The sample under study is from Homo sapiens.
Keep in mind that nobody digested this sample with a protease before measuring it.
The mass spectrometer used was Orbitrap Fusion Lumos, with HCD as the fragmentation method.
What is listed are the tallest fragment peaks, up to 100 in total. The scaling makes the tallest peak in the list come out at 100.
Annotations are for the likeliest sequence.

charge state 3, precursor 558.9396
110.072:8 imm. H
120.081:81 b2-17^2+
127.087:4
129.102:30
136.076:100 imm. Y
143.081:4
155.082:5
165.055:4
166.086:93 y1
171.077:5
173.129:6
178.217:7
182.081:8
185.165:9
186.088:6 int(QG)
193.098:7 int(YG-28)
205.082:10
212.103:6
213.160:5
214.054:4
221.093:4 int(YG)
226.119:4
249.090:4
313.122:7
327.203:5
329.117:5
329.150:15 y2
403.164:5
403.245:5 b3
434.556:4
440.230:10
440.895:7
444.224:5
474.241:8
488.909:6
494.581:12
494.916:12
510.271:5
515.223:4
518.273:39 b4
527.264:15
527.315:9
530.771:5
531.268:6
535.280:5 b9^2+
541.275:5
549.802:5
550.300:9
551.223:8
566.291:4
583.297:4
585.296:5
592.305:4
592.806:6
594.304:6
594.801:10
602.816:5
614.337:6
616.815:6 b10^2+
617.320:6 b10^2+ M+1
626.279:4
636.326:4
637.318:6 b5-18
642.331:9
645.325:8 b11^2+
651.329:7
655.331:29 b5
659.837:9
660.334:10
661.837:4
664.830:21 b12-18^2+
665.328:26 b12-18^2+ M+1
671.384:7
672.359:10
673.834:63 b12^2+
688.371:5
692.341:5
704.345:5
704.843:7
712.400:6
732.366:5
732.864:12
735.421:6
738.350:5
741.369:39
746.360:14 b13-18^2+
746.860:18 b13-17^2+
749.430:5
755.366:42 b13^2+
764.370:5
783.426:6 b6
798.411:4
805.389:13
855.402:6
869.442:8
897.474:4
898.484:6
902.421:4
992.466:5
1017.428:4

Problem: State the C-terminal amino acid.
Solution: F (phenylalanine).

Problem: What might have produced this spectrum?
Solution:
1. RVFDHKQGTYGGYF (confidence 99%)

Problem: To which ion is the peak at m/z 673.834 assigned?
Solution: m/z 673.834 is due to b12^2+, that is, the first 12 residues (RVFDHKQGTYGG), charge 2+.

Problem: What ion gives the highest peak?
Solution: m/z 136.076 is labelled imm. Y, which refers to the immonium ion of tyrosine.

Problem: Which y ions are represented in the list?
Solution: y1 and y2.

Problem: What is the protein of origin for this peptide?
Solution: Eukaryotic translation initiation factor 3 subunit C-like protein (EIF3CL, B5ME19), residues 873 to 886; it is shared, with other genes numbering 1.